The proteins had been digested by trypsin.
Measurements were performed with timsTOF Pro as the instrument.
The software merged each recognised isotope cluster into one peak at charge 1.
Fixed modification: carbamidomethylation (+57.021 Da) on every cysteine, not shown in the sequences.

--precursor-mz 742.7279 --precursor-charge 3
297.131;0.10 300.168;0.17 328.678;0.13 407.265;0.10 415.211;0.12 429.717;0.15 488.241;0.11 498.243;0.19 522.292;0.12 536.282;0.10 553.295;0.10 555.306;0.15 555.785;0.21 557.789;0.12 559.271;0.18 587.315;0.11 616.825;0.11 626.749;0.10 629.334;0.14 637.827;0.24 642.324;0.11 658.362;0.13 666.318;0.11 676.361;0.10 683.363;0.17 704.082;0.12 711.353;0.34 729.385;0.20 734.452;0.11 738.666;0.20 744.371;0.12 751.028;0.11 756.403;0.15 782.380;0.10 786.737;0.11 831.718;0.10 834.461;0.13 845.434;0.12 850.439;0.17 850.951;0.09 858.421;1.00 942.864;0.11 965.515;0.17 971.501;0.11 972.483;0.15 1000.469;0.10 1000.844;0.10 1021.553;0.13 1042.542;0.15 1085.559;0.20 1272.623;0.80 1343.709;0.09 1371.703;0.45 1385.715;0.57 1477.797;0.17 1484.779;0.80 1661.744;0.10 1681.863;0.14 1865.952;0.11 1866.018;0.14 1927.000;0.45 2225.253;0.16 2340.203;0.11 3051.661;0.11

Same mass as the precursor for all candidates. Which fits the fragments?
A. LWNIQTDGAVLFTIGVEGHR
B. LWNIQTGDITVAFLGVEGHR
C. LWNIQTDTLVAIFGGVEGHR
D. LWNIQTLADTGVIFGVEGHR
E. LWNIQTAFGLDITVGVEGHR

C - LWNIQTDTLVAIFGGVEGHR. Match counts for b and y ions: 5 for A, 5 for B, 12 for C, 5 for D and 5 for E.

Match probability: 99%
Peak labels: b2 at 300.17, y8^2 at 429.72, y4 at 498.24, y7 at 711.35, b6 at 756.40, y16^2 at 850.44, y8 at 858.42, y9 at 971.50, b8 at 972.48, y10 at 1042.54, b9 at 1085.56, y16-H2O at 1681.86, y18 at 1927.00